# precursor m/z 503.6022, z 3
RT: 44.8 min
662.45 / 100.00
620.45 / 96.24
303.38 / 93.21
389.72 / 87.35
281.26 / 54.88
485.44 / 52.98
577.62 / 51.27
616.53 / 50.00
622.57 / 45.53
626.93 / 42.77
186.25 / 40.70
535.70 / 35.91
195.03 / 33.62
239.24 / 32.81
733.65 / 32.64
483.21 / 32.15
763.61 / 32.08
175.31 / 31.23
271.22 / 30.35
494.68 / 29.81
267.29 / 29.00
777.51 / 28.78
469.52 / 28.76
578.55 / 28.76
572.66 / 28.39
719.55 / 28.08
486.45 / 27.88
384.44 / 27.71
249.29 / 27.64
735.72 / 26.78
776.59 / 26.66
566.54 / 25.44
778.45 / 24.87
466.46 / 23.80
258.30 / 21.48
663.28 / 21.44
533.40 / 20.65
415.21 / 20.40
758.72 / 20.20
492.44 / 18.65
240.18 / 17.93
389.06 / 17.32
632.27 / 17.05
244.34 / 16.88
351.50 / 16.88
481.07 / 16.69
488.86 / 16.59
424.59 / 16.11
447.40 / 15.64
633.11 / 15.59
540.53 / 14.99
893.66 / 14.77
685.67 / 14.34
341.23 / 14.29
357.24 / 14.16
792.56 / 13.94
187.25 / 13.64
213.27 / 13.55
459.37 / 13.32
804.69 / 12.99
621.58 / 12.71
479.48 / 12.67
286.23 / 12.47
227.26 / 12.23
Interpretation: K(+57.02)AVLFC(+57.02)LSDDKR
Estimated confidence: 50%
Other possibilities: (+57.02)-KAVLFC(+57.02)LSDDKR (confidence 40%)
Same sequence; the site is what is uncertain.
Peaks accounted for (top candidate): y1 = 175.31, y2 = 303.38, y4 = 533.40, y4^2 = 267.29, y5 = 620.45, y6 = 733.65, y7 = 893.66, y7^2 = 447.40, y9^2 = 577.62, y10^2 = 626.93, y11^2 = 662.45, b4 = 469.52, b5 = 616.53, b6 = 776.59, b6^2 = 389.06, b8^2 = 488.86, y5 13C = 621.58

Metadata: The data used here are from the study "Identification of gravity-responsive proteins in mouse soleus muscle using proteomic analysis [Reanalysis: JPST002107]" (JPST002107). The sample was prepared from Mus musculus. Conditions of this sample: strain: C57BL/6J; material: soleus muscle; treatment: spaceflight. Digestion enzyme: trypsin. Source instrument: LTQ Orbitrap Elite. Fragment tolerance: 0.5 m/z.